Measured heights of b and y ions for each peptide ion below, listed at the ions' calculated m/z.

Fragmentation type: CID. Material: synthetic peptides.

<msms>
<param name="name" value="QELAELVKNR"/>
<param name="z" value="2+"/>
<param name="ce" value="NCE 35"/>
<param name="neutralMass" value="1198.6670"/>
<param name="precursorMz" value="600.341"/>
<mz>175.119 258.108 289.162 315.208 371.193 415.248 417.257 442.230 456.263 471.790 513.285 516.325 536.311 629.409 684.356 758.452 783.425 829.489 942.573 1025.563 1071.616</mz>
<rel>20 24 40 12 36 24 52 44 16 48 24 52 88 72 16 48 20 48 100 60 72</rel>
<ion>"y1" "b2" "y2" "y5++" "b3" "y7++" "y3" "b4" "b8++" "y8++" "b9++" "y4" "y9++" "y5" "b6" "y6" "b7" "y7" "y8" "b9" "y9"</ion>
</msms>

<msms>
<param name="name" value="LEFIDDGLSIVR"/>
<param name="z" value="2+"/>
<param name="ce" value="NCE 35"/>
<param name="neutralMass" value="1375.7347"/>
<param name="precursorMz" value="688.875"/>
<mz>243.134 274.187 387.271 390.202 437.735 474.303 494.277 503.286 567.811 587.388 618.313 632.333 644.409 733.340 759.436 790.362 874.463 903.446 987.547 990.478 1103.562 1134.615 1202.630 1263.658</mz>
<rel>28 13 17 42 1 60 2 19 86 17 59 14 70 17 26 9 100 33 47 10 5 82 11 2</rel>
<ion>"b2" "y2" "y3" "b3" "y8++" "y4" "y9++" "b4" "y10++" "y5" "b5" "y11++" "y6" "b6" "y7" "b7" "y8" "b8" "y9" "b9" "b10" "y10" "b11" "y11"</ion>
</msms>

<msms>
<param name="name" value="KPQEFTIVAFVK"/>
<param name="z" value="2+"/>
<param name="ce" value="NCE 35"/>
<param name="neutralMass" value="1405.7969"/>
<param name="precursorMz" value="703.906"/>
<mz>226.155 246.181 354.214 389.247 393.250 422.732 462.781 464.287 472.266 483.256 507.785 527.303 563.355 581.319 591.332 630.325 639.858 676.439 731.372 777.487 844.456 924.555 943.525 1014.562 1053.598 1161.630 1181.656 1260.699 1278.709</mz>
<rel>7 6 1 2 12 1 5 16 10 5 11 6 14 24 12 12 100 45 7 13 16 22 14 29 33 34 24 28 20</rel>
<ion>"b2" "y2" "b3" "y7++" "y3" "b7++" "y8++" "y4" "b8++" "b4" "b9++" "y9++" "y5" "b10++" "y10++" "b5" "y11++" "y6" "b6" "y7" "b7" "y8" "b8" "b9" "y9" "b10" "y10" "b11" "y11"</ion>
</msms>

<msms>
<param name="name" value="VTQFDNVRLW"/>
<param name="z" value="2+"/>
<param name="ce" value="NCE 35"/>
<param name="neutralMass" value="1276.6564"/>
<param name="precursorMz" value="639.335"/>
<mz>201.123 205.097 318.181 329.182 474.282 475.248 476.250 480.749 537.291 539.277 573.351 589.801 591.277 687.394 705.320 802.421 804.389 949.489 960.490 1073.574 1077.548</mz>
<rel>4 17 32 8 100 16 19 5 29 96 24 32 15 31 7 47 30 71 43 44 23</rel>
<ion>"b2" "y1" "y2" "b3" "y3" "y7++" "b4" "b8++" "b9++" "y8++" "y4" "y9++" "b5" "y5" "b6" "y6" "b7" "y7" "b8" "b9" "y8"</ion>
</msms>

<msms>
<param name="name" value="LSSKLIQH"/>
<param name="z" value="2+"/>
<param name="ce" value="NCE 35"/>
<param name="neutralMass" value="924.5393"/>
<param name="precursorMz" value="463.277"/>
<mz>156.077 201.123 284.135 363.219 385.742 397.219 406.735 416.250 510.303 529.334 638.398 642.419 725.430 770.477 812.462</mz>
<rel>100 14 14 62 14 38 90 19 38 24 19 33 48 90 14</rel>
<ion>"y1" "b2" "y2" "y6++" "b7++" "y3" "y7++" "b4" "y4" "b5" "y5" "b6" "y6" "b7" "y7"</ion>
</msms>

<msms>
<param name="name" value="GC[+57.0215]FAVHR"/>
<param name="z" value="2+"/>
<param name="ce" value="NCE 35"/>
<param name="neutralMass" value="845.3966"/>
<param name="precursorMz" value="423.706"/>
<mz>175.119 218.059 312.178 315.180 365.128 395.195 411.246 436.165 482.283 535.233 629.352 672.292</mz>
<rel>14 31 34 27 15 15 38 10 68 7 100 15</rel>
<ion>"y1" "b2" "y2" "y5++" "b3" "y6++" "y3" "b4" "y4" "b5" "y5" "b6"</ion>
</msms>

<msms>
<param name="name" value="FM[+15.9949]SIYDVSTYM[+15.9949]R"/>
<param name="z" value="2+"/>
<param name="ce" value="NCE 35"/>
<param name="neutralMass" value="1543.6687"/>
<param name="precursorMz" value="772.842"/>
<mz>295.111 322.154 382.143 485.218 495.227 525.732 586.265 658.291 673.297 699.307 872.386 887.393 959.418 1050.456 1060.466 1163.540 1223.529 1250.572 1370.564</mz>
<rel>19 4 8 13 10 1 25 5 98 4 29 44 8 100 4 15 3 66 3</rel>
<ion>"b2" "y2" "b3" "y3" "b4" "y8++" "y4" "b5" "y5" "y11++" "b7" "y7" "b8" "y8" "b9" "y9" "b10" "y10" "b11"</ion>
</msms>